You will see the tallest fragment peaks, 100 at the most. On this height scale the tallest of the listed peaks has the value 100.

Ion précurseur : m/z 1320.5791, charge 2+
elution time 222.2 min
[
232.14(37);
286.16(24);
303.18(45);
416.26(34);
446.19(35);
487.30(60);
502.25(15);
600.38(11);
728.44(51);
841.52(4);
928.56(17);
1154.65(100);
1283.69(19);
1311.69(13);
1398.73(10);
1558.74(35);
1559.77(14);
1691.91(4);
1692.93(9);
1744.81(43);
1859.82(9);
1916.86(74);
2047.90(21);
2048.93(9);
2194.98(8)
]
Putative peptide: VWC(+57.02)FMGDGEC(+57.02)DEPESLGAIALAGR (high, 99%)
Chemical formula: C112H170N30O38S3
Share of listed intensity explained: 91%
Bond coverage: 18 of 23
Protein's organism: Pseudomonas putida
Precursor neutral mass: 2639.144 Da
Order not shown by the fragments: V1-W2, G8-E9, P13-E14, G17-A18, G23-R24
Fragment assignments:
1154.65  y12
1916.86  y19
487.30  y5
728.44  y8
303.18  y3
1744.81  y17
232.14  y2
1558.74  y15
446.19  b3
416.26  y4
286.16  b2
2047.90  y20
1283.69  y13
928.56  y10
600.38  y6
1398.73  y14
1859.82  y18
2194.98  y21
841.52  y9

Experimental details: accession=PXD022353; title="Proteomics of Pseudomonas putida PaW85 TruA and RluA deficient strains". Biological source: Pseudomonas putida KT2440. Recorded for this sample: strain: PaW85 (KT2440 isogenic); material: whole cells; genotype: truA deletion; medium: M9 glucose + casamino acids; time: mid-log phase. The peptides result from digestion with trypsin. Instrument for these spectra: LTQ Orbitrap XL.